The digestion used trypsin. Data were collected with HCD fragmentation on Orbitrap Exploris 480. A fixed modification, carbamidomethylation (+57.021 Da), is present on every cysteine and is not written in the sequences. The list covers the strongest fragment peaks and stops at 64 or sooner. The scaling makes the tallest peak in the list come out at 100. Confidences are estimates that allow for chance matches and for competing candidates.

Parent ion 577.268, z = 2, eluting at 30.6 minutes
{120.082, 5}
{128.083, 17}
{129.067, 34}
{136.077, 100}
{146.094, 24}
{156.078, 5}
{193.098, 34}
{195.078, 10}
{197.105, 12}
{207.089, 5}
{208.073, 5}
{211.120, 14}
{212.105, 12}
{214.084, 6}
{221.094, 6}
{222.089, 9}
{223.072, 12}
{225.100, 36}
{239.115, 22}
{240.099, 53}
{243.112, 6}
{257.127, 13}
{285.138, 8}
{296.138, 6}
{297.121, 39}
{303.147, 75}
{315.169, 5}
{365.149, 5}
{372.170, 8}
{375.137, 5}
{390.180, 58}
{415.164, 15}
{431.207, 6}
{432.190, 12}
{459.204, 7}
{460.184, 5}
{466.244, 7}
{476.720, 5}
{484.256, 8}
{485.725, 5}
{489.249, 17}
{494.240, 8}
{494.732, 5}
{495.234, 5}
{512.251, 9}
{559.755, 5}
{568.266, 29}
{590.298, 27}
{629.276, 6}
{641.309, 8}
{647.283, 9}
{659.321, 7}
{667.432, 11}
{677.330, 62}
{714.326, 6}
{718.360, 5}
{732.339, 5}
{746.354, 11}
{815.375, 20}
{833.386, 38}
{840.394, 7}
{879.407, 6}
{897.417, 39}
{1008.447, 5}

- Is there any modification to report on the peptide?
  None to report.

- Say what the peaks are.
  303.147: y2
390.180: y3
489.249: y4
590.298: y5
677.330: y6
840.394: y7
897.417: y8
257.127: b2
494.732: b9++
285.138: y2-H2O
372.170: y3-H2O
659.321: y6-H2O
879.407: y8-H2O
1008.447: y9-NH3
239.115: b2-H2O
240.099: b2-NH3
296.138: b3-H2O
297.121: b3-NH3
459.204: b4-H2O
460.184: b4-NH3
647.283: b6-H2O
746.354: b7-H2O
833.386: b8-H2O
485.725: b9-H2O++
568.266: p-H2O++
193.098: internal-GY-CO
197.105: internal-SH-CO
207.089: internal-SH-H2O
221.094: internal-GY
225.100: internal-SH
120.082: Imm-F
136.077: Imm-Y
495.234: b9++ iso1

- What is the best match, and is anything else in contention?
  QQGYSTVSHF (almost certain, 99%)